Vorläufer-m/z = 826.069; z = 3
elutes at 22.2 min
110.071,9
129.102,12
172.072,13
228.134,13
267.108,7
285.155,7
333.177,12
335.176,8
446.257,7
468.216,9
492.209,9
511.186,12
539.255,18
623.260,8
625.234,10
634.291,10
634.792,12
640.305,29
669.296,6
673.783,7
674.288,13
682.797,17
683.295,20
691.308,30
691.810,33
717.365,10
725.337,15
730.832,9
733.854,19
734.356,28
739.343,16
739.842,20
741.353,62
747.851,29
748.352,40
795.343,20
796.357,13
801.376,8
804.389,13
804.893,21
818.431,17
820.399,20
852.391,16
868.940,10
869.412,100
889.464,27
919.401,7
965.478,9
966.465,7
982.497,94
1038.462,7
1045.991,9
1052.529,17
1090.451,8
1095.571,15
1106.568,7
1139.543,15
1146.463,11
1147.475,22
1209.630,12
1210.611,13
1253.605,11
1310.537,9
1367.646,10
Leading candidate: GSDGGHNGLKDTQNILQTTSYNR - 99%
Modified residues: none
Formula: C101H162N34O39
Calculated mass: 2475.1738 Da
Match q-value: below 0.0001
From protein: Peptidyl-tRNA hydrolase (pth, F0RBH3)
Location: 148-170
Order not shown by the fragments: G1-H6, G8-L9, K10-D11, T12-Q13, S20-R23
Fragment matches:
110.071,9 <imm(H)>
129.102,12 <unknown>
172.072,13 <int. NG>
228.134,13 <int. NI>
267.108,7 <unknown>
285.155,7 <int. NGL>
333.177,12 <unknown>
335.176,8 <unknown>
446.257,7 <unknown>
468.216,9 <unknown>
492.209,9 <unknown>
511.186,12 <b6>
539.255,18 <y4>
623.260,8 <unknown>
625.234,10 <b7>
634.291,10 <b13++>
634.792,12 <b13++ iso1>
640.305,29 <y5>
669.296,6 <unknown>
673.783,7 <unknown>
674.288,13 <unknown>
682.797,17 <b14-NH3++>
683.295,20 <b14-NH3++ iso1>
691.308,30 <b14++>
691.810,33 <b14++ iso1>
717.365,10 <unknown>
725.337,15 <unknown>
730.832,9 <unknown>
733.854,19 <unknown>
734.356,28 <unknown>
739.343,16 <b15-NH3++>
739.842,20 <b15-NH3++ iso1>
741.353,62 <y6>
747.851,29 <b15++>
748.352,40 <b15++ iso1>
795.343,20 <b9>
796.357,13 <unknown>
801.376,8 <unknown>
804.389,13 <b16++>
804.893,21 <b16++ iso1>
818.431,17 <unknown>
820.399,20 <parent-NH3+++>
852.391,16 <y7-NH3>
868.940,10 <unknown>
869.412,100 <y7>
889.464,27 <y15-NH3++>
919.401,7 <unknown>
965.478,9 <y8-NH3>
966.465,7 <unknown>
982.497,94 <y8>
1038.462,7 <b11>
1045.991,9 <unknown>
1052.529,17 <unknown>
1090.451,8 <unknown>
1095.571,15 <y9>
1106.568,7 <unknown>
1139.543,15 <unknown>
1146.463,11 <unknown>
1147.475,22 <unknown>
1209.630,12 <y10>
1210.611,13 <unknown>
1253.605,11 <unknown>
1310.537,9 <unknown>
1367.646,10 <unknown>

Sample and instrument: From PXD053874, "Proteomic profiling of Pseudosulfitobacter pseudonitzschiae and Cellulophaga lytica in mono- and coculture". The study's record names Cellulophaga lytica and Pseudosulfitobacter pseudonitzschiae. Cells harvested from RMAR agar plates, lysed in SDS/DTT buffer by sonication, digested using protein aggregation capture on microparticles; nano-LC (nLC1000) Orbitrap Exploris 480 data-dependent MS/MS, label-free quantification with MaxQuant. The sample: material: cells from agar colonies; medium: RMAR agar (1.2% agar). The protein sample was treated with trypsin for digestion. Mass spectrometer Orbitrap Exploris 480, fragmentation HCD.